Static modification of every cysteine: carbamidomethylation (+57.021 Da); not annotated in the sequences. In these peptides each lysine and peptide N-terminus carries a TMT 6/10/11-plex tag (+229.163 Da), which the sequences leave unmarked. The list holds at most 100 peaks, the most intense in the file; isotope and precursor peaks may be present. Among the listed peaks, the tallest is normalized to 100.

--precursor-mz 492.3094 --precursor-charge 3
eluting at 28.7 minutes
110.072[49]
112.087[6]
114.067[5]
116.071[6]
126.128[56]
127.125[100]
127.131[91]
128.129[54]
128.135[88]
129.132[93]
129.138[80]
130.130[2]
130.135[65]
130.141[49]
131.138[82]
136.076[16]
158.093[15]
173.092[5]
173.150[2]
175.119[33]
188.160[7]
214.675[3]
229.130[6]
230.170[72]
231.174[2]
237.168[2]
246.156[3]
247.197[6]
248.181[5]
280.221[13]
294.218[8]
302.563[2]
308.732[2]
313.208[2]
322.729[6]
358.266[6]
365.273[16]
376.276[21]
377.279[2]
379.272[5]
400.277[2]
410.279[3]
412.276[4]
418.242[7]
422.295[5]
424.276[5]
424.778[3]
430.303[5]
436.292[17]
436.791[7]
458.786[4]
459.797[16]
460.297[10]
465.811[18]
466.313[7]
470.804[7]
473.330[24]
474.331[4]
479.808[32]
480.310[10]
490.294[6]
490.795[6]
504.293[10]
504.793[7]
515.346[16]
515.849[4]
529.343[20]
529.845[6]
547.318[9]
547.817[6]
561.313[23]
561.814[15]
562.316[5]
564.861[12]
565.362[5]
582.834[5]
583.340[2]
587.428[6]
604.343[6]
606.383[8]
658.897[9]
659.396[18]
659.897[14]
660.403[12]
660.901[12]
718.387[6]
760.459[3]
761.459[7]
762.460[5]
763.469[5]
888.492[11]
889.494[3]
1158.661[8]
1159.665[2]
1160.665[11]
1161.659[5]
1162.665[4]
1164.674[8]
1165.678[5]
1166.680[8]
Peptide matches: {"KGLNSVATAR": "99%"}
Formula: C58[13C]8H117N17[15N]2O18; Mass error: +2.1 ppm; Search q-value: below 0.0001; Protein match: Epoxide hydrolase 1 (Ephx1, Q9D379); Residues: 197-206; Order not shown by the fragments: none
Peaks accounted for: 175.119 y1, 246.156 y2, 418.242 y4, 604.343 y6, 718.387 y7, 888.492 y9, 587.428 b1, 294.218 b1^2, 322.729 b2^2, 379.272 b3^2, 436.292 b4^2, 479.808 b5^2, 529.343 b6^2, 564.861 b7^2, 158.093 y1-NH3, 229.130 y2-NH3, 470.804 b5-H2O^2, 606.383 b8-H2O^2, 112.087 R-NH3 immonium, 230.170 tag ion, 126.128 tag reporter, 127.125 tag reporter, 127.131 tag reporter, 128.129 tag reporter, 128.135 tag reporter, 129.132 tag reporter, 129.138 tag reporter, 130.130 tag reporter, 130.135 tag reporter, 130.141 tag reporter, 131.138 tag reporter, 231.174 tag ion+i, 436.791 b4^2+i, 480.310 b5^2+i, 529.845 b6^2+i, 565.362 b7^2+i, 889.494 y9+i

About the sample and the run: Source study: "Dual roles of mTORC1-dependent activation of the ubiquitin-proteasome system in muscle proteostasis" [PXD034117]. The sample was obtained from Mus musculus. Sample conditions: material: skeletal muscle. Proteins were digested with trypsin. These spectra were measured on Q Exactive HF.